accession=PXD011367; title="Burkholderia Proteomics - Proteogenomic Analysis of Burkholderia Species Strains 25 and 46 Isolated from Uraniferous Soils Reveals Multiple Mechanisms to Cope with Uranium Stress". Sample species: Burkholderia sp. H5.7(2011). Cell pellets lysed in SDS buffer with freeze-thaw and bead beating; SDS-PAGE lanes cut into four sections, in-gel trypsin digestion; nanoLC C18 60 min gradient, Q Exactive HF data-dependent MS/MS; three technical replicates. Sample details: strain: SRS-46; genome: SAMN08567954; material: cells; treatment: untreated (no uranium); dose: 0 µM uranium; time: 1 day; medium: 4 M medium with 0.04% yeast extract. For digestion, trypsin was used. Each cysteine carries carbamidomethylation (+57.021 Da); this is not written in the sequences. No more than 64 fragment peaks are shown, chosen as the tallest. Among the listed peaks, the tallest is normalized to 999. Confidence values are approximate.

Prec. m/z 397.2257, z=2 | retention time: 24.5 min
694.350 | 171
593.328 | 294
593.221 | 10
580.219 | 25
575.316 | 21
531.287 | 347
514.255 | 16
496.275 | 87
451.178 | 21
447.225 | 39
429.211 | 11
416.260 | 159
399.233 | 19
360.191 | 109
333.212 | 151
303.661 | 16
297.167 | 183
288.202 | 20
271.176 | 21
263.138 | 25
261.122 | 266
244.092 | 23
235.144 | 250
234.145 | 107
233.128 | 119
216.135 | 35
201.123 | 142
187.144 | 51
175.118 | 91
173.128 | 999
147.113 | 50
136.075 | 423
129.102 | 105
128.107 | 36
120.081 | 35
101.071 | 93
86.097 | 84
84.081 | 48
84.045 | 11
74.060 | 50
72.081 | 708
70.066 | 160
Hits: {"TVPYVSK": "98%"}
Modified residues: none
Chemical formula: C37H60N8O11
Monoisotopic mass: 792.4382 Da
Mass error: -1.6 ppm
Share of listed intensity explained: 78%
Backbone bonds with an ion: 5 of 6
Peak annotations: 70.066 [immonium P], 72.081 [immonium V], 74.060 [a(1)], 84.081 [immonium K-NH3], 129.102 [y(1)-H2O], 136.075 [immonium Y], 147.113 [y(1)], 173.128 [a(2)], 201.123 [b(2)], 216.135 [y(2)-H2O], 233.128 [int PY-CO], 234.145 [y(2)], 235.144 [int YV-CO], 261.122 [int PY], 263.138 [int YV], 297.167 [y(5)^2], 333.212 [y(3)], 360.191 [int VPY], 447.225 [int PYVS], 496.275 [y(4)], 575.316 [y(5)-H2O], 593.328 [y(5)]